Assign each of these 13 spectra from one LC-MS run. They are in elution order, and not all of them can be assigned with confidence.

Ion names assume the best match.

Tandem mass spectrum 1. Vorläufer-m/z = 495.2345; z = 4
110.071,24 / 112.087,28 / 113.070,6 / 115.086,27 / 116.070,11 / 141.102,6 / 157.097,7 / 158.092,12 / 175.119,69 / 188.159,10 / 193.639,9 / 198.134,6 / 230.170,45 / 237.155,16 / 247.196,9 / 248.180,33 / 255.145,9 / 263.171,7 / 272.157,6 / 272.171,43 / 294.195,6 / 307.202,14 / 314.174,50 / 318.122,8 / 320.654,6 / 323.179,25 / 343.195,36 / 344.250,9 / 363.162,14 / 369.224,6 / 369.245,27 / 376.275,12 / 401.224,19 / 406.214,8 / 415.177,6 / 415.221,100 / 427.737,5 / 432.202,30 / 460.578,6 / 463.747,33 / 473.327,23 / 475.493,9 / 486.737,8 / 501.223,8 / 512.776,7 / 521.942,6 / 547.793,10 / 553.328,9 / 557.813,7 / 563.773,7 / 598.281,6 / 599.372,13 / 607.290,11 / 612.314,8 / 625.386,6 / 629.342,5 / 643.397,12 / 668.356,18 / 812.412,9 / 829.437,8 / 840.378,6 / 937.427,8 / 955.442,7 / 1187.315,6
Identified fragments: y1 175.119; y3 432.202; b1++ 193.639; b4++ 343.195; b6 829.437; b6++ 415.221; b7++ 463.747; b9++ 547.793; b10++ 612.314; b11+++ 460.578; y1-NH3 158.092; y2-NH3 318.122; y3-NH3 415.177; y4-H3PO4 501.223; y11-H3PO4++ 598.281; b3-NH3 553.328; b4-NH3 668.356; b6-NH3 812.412; b6-H2O++ 406.214; imm. R-NH3 112.087; intact tag 230.170
Top hit: [TMT6plex]-RPSDSGPPAERS[Phospho]PC[Carbamidomethyl]R
Certainty: 0.98
Alternative assignments: none found
Formula: C74[13C]4H130N26[15N]O29PS
Share of listed intensity explained: 46%
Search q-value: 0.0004
Protein's organism: Homo sapiens
Order taken from the database: P2-D4, S5-G6, P8-A9, P13-C14

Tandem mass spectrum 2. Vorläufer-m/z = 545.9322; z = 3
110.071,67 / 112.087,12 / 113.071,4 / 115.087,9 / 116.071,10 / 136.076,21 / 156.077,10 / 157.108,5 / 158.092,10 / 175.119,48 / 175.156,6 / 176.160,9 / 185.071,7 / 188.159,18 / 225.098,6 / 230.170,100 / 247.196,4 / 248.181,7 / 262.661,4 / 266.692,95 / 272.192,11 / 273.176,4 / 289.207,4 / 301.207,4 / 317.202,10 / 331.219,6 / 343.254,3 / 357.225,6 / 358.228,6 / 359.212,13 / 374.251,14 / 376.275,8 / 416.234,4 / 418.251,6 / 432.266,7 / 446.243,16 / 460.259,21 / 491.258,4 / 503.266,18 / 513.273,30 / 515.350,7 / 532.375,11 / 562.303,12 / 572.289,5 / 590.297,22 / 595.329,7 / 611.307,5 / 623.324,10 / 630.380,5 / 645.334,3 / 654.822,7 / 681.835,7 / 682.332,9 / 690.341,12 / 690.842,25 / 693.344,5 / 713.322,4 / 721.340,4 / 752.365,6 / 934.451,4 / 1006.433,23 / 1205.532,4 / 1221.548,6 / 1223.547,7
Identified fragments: y1 175.119; y2 532.375; y2++ 266.692; b1 317.202; b2 446.243; b3 503.266; b4 590.297; b5 721.340; y1-H2O 157.108; y1-NH3 158.092; y2-NH3 515.350; y3-NH3 630.380; y9-H3PO4++ 611.307; b4-H2O 572.289; b8-H3PO4 1006.433; a1 289.207; a2 418.251; a4 562.303; a5 693.344; precursor-H3PO4+++ 513.273; imm. R-NH3 112.087; intact tag 230.170
Top hit: [TMT6plex]-SEGSMS[Phospho]TDK[TMT6plex]R
Certainty: 0.65
Alternative assignments: [TMT6plex]-SEGSMST[Phospho]DK[TMT6plex]R (0.35)
The site of the modification is ambiguous.
Protein's organism: Homo sapiens

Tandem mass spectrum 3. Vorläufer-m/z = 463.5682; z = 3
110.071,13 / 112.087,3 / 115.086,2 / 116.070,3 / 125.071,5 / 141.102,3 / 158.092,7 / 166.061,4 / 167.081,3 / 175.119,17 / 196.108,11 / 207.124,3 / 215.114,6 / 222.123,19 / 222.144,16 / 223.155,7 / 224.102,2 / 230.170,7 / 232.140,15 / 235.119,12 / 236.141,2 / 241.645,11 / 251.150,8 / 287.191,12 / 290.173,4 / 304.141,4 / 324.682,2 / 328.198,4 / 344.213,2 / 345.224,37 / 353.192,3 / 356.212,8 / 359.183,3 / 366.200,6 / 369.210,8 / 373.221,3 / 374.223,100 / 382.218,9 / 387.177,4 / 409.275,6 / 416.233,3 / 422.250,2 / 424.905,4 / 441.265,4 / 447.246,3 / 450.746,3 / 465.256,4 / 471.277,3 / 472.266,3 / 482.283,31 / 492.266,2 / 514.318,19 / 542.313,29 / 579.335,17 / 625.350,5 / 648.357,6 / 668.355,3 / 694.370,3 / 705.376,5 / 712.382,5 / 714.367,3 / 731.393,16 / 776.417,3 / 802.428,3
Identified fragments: y1 175.119; y2 232.140; y3 345.224; y4 482.283; y4++ 241.645; y5 579.335; y5++ 290.173; b1 287.191; b2 374.223; b3 471.277; b4 542.313; y1-NH3 158.092; y2-NH3 215.114; y3-NH3 328.198; y4-NH3 465.256; y6-H3PO4 648.357; y6-H3PO4++ 324.682; b2-H2O 356.212; b5-H2O 625.350; b6-H3PO4 712.382; a4 514.318; PH-CO internal 207.124; HL-CO internal 223.155; PH internal 235.119; HL internal 251.150; imm. H 110.071; imm. R-NH3 112.087; intact tag 230.170
Top hit: [TMT6plex]-GSPATS[Phospho]PHLGR
Certainty: 0.98
Alternative assignments: none found
Formula: C53[13C]4H95N17[15N]O20P
Share of listed intensity explained: 69%
Protein's organism: Homo sapiens
Order taken from the database: T5-S6

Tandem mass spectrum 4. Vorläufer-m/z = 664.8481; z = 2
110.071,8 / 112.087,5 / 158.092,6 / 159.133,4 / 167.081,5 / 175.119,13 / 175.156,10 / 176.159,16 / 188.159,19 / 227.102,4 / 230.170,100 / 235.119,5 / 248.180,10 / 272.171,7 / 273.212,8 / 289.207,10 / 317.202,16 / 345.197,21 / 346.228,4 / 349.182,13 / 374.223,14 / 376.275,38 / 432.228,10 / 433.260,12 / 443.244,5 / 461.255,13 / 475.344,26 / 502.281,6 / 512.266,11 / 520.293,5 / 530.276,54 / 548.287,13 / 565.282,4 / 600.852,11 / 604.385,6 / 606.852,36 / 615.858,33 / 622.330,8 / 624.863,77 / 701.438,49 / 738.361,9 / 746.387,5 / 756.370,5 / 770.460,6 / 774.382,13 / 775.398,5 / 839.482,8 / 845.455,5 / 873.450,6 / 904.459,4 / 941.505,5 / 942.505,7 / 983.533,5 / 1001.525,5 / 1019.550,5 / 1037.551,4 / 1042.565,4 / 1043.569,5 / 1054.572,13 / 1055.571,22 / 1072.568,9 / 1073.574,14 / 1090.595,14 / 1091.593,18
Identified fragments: y1 376.275; y2 475.344; y3 604.385; y4 701.438; b1 317.202; b2 374.223; b3 461.255; y5-H3PO4 770.460; b3-H2O 443.244; b4-H3PO4 530.276; b6-H3PO4 756.370; a1 289.207; a2 346.228; a3 433.260; precursor-H3PO4++ 615.858; intact tag 230.170
Top hit: [TMT6plex]-SGSS[Phospho]PEVK[TMT6plex]
Certainty: 0.99
Alternative assignments: none found
Formula: C48[13C]8H96N11[15N]2O21P
Share of listed intensity explained: 43%
Protein's organism: Homo sapiens
Order taken from the database: none

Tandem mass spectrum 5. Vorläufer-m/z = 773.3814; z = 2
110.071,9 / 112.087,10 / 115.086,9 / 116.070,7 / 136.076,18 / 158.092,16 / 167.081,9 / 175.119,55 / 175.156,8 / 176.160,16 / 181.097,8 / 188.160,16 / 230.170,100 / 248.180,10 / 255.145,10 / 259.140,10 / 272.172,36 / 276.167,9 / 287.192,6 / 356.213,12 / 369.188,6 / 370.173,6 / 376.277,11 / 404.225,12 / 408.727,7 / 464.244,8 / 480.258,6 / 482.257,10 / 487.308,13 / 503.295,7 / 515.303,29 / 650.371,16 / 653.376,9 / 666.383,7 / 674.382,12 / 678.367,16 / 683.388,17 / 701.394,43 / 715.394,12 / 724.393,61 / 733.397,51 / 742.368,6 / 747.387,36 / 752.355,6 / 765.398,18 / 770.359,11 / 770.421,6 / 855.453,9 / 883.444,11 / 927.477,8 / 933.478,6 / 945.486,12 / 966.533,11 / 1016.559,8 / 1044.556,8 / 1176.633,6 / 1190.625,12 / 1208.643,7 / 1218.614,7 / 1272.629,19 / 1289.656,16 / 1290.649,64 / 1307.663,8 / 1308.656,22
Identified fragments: y1 175.119; y2 272.172; b2 482.257; b6 770.359; b7 883.444; y1-NH3 158.092; y2-NH3 255.145; y10-H3PO4 966.533; b2-H2O 464.244; b6-H2O 752.355; a6 742.368; a7 855.453; precursor-H3PO4++ 724.393; imm. H 110.071; imm. R-NH3 112.087; intact tag 230.170
Top hit: [TMT6plex]-HDSGGSLPLT[Phospho]PR
Certainty: 0.85
Alternative assignments: none found
Formula: C60[13C]4H106N18[15N]O23P
Share of listed intensity explained: 35%
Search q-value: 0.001
Protein's organism: Homo sapiens
Order taken from the database: H1-D2, S3-S6, P8-T10

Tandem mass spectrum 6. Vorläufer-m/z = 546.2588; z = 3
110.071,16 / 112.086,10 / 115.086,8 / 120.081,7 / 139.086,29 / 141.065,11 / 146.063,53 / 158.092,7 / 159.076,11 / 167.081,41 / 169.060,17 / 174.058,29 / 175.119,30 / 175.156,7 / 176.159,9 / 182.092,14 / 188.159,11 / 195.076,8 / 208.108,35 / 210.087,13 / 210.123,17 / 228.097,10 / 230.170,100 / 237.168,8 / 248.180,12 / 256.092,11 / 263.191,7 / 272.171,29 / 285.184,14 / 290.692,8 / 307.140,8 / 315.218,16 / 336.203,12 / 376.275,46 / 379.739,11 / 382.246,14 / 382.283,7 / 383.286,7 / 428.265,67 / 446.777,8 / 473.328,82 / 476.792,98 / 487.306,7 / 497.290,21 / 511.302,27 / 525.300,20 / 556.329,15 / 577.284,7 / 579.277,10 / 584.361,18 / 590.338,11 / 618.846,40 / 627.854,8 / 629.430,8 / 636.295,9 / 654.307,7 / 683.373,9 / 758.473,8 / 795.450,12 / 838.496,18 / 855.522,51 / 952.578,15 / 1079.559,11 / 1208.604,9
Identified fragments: y1 175.119; y2 272.171; y3 629.430; y3++ 315.218; y4 758.473; y4++ 379.739; y5 855.522; y5++ 428.265; y6 952.578; y6++ 476.792; b1 174.058; y1-NH3 158.092; y5-NH3 838.496; y7-H3PO4++ 511.302; y9-H3PO4++ 590.338; y10-H3PO4++ 618.846; y11-H3PO4++ 683.373; a1 146.063; SA-H2O internal 141.065; SA internal 159.076; EK[TMT6plex] internal 487.306; PEK[TMT6plex] internal 584.361; imm. R-NH3 112.086; intact tag 230.170
Top hit: [Acetyl]-MEGSAS[Phospho]PPEK[TMT6plex]PR
Certainty: 0.95
Alternative assignments: none found
Formula: C63[13C]4H111N17[15N]O25PS
Share of listed intensity explained: 53%
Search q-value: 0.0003
Protein's organism: Homo sapiens
Order taken from the database: E2-S6

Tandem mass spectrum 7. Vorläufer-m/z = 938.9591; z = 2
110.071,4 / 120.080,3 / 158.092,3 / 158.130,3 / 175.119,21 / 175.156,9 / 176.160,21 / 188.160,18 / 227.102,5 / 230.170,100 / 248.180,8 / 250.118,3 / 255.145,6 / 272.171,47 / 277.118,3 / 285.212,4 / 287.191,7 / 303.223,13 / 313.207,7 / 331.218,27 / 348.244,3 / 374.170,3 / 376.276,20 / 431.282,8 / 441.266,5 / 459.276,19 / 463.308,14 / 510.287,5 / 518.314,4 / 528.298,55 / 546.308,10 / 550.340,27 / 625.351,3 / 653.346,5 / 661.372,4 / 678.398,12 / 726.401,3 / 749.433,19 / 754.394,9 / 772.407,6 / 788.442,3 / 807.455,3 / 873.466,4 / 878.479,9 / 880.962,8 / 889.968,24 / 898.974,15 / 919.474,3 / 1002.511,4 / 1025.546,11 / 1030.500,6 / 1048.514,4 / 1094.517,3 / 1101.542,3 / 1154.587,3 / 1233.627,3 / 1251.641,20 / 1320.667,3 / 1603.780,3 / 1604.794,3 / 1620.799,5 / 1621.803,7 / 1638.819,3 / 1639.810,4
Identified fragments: y1 376.276; y2 463.308; y3 550.340; y4 678.398; y5 749.433; y6 878.479; y7 1025.546; y8 1154.587; y9 1251.641; b1 331.218; b2 459.276; y4-NH3 661.372; y9-H2O 1233.627; y10-H3PO4 1320.667; b2-H2O 441.266; b3-H3PO4 528.298; b4-H3PO4 625.351; b5-H3PO4 754.394; b7-H3PO4 1030.500; b8-H3PO4 1101.542; a1 303.223; a2 431.282; precursor-H3PO4++ 889.968; PE internal 227.102; EF internal 277.118; PEF internal 374.170; imm. F 120.080; intact tag 230.170
Top hit: [TMT6plex]-TQS[Phospho]PEFEAQSSK[TMT6plex]
Certainty: 0.99
Alternative assignments: none found
Formula: C72[13C]8H128N17[15N]2O30P
Share of listed intensity explained: 62%
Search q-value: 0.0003
Protein's organism: Homo sapiens
Order taken from the database: none

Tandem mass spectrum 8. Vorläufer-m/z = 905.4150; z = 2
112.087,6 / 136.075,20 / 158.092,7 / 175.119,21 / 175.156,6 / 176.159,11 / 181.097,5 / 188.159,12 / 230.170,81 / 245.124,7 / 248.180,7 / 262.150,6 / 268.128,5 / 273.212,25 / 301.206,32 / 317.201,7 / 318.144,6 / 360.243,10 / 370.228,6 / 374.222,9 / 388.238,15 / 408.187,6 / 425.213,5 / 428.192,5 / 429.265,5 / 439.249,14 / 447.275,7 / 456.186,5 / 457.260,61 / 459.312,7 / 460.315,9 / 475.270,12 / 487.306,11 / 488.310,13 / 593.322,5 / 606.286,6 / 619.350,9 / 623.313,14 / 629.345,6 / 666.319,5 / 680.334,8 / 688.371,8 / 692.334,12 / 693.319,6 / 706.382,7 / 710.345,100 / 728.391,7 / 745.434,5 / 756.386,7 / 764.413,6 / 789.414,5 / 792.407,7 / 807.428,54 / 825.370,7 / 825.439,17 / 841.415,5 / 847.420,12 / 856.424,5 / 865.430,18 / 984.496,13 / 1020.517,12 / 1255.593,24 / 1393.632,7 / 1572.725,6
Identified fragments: y1 175.119; y2 262.150; y3 425.213; y5 623.313; b1 301.206; b2 388.238; b3 475.270; b5 629.345; b6 792.407; b8 1020.517; y1-NH3 158.092; y2-NH3 245.124; y3-NH3 408.187; y5-NH3 606.286; y6-H3PO4 692.334; b2-H2O 370.228; b3-H2O 457.260; a1 273.212; a2 360.243; a3 447.275; a6 764.413; precursor-H3PO4++ 856.424; PGY internal 318.144; imm. R-NH3 112.087; imm. Y 136.075; intact tag 230.170
Top hit: [TMT6plex]-ASSPGYIDS[Phospho]PTYSR
Certainty: 0.95
Alternative assignments: none found
Formula: C73[13C]4H118N18[15N]O29P
Share of listed intensity explained: 46%
Protein's organism: Homo sapiens
Order taken from the database: P4-G5, I7-D8, P10-T11

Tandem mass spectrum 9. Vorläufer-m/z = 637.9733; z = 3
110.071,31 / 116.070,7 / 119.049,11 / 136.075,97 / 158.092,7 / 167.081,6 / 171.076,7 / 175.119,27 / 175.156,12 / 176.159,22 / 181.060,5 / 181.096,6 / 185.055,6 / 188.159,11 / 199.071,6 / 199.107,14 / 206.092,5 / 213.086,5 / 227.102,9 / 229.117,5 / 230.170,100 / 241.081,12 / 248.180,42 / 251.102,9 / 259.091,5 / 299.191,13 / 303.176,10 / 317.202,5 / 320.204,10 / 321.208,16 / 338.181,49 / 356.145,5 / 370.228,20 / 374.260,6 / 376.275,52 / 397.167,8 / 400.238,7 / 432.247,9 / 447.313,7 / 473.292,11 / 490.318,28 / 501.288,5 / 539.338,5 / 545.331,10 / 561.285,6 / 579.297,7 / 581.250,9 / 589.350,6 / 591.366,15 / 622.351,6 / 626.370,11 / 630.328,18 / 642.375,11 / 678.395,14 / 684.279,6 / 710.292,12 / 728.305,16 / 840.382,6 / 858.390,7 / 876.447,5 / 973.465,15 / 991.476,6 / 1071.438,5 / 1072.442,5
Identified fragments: y1 376.275; y2 490.318; y3 591.366; y4 678.395; b1 397.167; b4 728.305; b7 1071.438; y2-NH3 473.292; b2-H3PO4 400.238; b3-H3PO4 501.288; b3-H2O 581.250; b4-H3PO4 630.328; b4-H2O 710.292; b7-H3PO4 973.465; imm. Y 136.075; intact tag 230.170; b7 isotope 1072.442
Top hit: [TMT6plex]-S[Phospho]TTELDDYSTNK[TMT6plex]
Certainty: 0.65
Alternative assignments: [TMT6plex]-ST[Phospho]TELDDYSTNK[TMT6plex] (0.30)
The site of the modification is ambiguous.
Protein's organism: Homo sapiens

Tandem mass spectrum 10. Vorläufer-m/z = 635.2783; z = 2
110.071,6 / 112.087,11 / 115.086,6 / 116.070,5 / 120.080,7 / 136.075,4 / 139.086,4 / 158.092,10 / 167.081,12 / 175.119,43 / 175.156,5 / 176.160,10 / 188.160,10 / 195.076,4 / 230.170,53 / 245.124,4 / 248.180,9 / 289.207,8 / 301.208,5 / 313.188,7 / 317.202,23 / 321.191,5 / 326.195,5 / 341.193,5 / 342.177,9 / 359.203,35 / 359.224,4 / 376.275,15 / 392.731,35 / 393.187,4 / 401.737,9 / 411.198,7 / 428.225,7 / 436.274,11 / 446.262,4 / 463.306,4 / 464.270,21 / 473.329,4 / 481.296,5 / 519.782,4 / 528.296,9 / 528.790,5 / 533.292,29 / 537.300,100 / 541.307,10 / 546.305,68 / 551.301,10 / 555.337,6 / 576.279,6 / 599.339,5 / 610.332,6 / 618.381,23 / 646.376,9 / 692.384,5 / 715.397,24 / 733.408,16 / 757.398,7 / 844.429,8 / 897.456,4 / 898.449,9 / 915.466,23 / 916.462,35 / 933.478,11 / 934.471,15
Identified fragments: y1 175.119; y3 359.203; b1 317.202; b2 464.270; y1-NH3 158.092; y2-NH3 245.124; y3-H2O 341.193; y3-NH3 342.177; y4-H3PO4 428.225; y5-H3PO4 541.307; b2-H2O 446.262; b3-H3PO4 533.292; b4-H3PO4 646.376; a1 289.207; a2 436.274; imm. R-NH3 112.087; imm. F 120.080; intact tag 230.170
Top hit: [TMT6plex]-SFS[Phospho]IS[Phospho]PSR
Certainty: 0.98
Alternative assignments: none found
Formula: C46[13C]4H83N12[15N]O21P2
Share of listed intensity explained: 34%
Protein's organism: Homo sapiens
Order taken from the database: S3-S5, P6-S7

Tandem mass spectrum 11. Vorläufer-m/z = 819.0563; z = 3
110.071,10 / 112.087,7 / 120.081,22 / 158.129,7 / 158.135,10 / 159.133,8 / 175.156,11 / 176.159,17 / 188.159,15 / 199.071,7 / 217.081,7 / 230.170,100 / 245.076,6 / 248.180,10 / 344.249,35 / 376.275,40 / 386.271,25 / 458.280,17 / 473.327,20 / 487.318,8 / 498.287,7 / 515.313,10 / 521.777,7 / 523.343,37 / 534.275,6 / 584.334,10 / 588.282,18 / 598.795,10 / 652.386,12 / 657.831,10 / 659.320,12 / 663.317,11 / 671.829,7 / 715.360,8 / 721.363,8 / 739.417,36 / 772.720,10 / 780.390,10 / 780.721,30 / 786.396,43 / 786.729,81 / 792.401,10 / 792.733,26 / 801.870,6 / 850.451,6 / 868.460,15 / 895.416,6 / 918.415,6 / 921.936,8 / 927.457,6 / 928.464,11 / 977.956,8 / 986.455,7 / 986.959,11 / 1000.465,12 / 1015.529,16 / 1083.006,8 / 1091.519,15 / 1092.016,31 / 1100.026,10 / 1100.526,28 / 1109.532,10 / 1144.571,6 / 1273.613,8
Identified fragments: y1 376.275; y2 523.343; y3 652.386; y4 739.417; y5 868.460; y6 1015.529; y7 1144.571; y8 1273.613; y9++ 715.360; b1 386.271; b2 515.313; y5-H2O 850.451; y13-H3PO4++ 921.936; y14-H3PO4++ 986.455; b2-NH3 498.287; b3-H3PO4 584.334; b6-H3PO4 928.464; b9-H3PO4++ 671.829; a2 487.318; precursor-H3PO4+++ 786.396; imm. R-NH3 112.087; imm. F 120.081; intact tag 230.170; precursor-H3PO4+++ isotope 786.729; y14-H3PO4++ isotope 986.959
Top hit: [TMT6plex]-RES[Phospho]QSEREEFESEFK[TMT6plex]
Certainty: 0.65
Alternative assignments: [TMT6plex]-RESQS[Phospho]EREEFESEFK[TMT6plex] (0.30)
The site of the modification is ambiguous.
Protein's organism: Homo sapiens

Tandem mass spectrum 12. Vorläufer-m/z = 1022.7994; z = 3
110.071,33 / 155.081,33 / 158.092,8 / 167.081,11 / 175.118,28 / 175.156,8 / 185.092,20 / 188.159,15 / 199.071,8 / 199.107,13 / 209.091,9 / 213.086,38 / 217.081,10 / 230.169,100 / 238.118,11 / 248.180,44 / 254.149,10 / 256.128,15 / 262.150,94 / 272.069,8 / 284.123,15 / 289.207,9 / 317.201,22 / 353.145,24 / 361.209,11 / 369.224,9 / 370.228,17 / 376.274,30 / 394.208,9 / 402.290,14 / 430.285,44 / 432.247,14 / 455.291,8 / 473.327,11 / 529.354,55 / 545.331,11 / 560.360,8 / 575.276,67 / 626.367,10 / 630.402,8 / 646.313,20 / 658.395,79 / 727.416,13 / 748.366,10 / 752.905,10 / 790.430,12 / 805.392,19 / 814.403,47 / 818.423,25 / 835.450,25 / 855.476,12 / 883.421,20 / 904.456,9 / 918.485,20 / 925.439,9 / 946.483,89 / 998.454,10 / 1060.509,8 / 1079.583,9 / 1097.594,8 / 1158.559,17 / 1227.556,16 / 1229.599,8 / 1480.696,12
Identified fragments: y1 175.118; y2 262.150; y5 575.276; y6 646.313; y8 814.403; b1 317.201; b2 430.285; b3 529.354; b4 658.395; b5 818.423; b6 946.483; b8 1158.559; b9 1229.599; y1-NH3 158.092; y9-H3PO4 883.421; y10-H3PO4 998.454; y13-H3PO4 1227.556; y16-H3PO4 1480.696; a1 289.207; a2 402.290; a4 630.402; a5 790.430; a6 918.485; PG internal 155.081; PD-CO internal 185.092; TD-H2O internal 199.071; TP internal 199.107; PD internal 213.086; TD internal 217.081; TPG-H2O internal 238.118; PGV internal 254.149; TPG internal 256.128; PDA internal 284.123; intact tag 230.169
Top hit: [TMT6plex]-SIVEC[Carbamidomethyl]QPDASATPGVGTADS[Phospho]PAAPTDSR
Certainty: 0.99
Alternative assignments: none found
Formula: C120[13C]4H202N34[15N]O51PS
Share of listed intensity explained: 70%
Protein's organism: Homo sapiens
Order taken from the database: P7-D8, S10-S20, P21-A22, P24-D26

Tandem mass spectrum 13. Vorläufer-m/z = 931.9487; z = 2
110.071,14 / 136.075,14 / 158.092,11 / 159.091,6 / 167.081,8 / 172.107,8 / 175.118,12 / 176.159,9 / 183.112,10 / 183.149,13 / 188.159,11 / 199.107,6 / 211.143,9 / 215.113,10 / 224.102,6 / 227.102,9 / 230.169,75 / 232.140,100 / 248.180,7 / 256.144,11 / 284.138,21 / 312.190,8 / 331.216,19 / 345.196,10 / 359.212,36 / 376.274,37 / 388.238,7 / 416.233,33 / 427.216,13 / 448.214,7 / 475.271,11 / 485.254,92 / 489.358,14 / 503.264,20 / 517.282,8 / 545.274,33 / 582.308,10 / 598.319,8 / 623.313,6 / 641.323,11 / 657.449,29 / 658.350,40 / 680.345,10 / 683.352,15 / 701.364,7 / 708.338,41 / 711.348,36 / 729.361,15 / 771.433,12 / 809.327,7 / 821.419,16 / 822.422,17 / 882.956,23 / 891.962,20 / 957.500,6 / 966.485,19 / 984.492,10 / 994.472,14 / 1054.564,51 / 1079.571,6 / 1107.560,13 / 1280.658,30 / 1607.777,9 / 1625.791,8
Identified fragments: y1 175.118; y2 232.140; y4 448.214; y6 658.350; y7 771.433; y9 1054.564; y11 1280.658; b1 359.212; b2 416.233; b5 809.327; y1-NH3 158.092; y2-NH3 215.113; y6-NH3 641.323; b3-H3PO4 485.254; b4-H3PO4 582.308; b5-H3PO4 711.348; b7-H3PO4 994.472; b8-H3PO4 1107.560; a1 331.216; a2 388.238; precursor-H3PO4++ 882.956; LP-CO internal 183.149; PE-CO internal 199.107; LP internal 211.143; PE internal 227.102; PW-CO internal 256.144; PW internal 284.138; PLT internal 312.190; PLTD internal 427.216; PEPWL internal 623.313; imm. W 159.091; intact tag 230.169
Top hit: [TMT6plex]-EGS[Phospho]PEPWLPLTDGR
Certainty: 0.99
Alternative assignments: none found
Formula: C77[13C]4H125N19[15N]O28P
Share of listed intensity explained: 63%
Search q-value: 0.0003
Protein's organism: Homo sapiens
Order taken from the database: P4-E5, P6-W7, P9-L10, T11-D12

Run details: Biological source: Homo sapiens. Recorded for this sample: strain: KKU-213; material: biliary tract cancer cells; extract: IMAC phosphopeptide enrichment. Peptides were generated by digestion with trypsin. Instrument for these spectra: Q Exactive.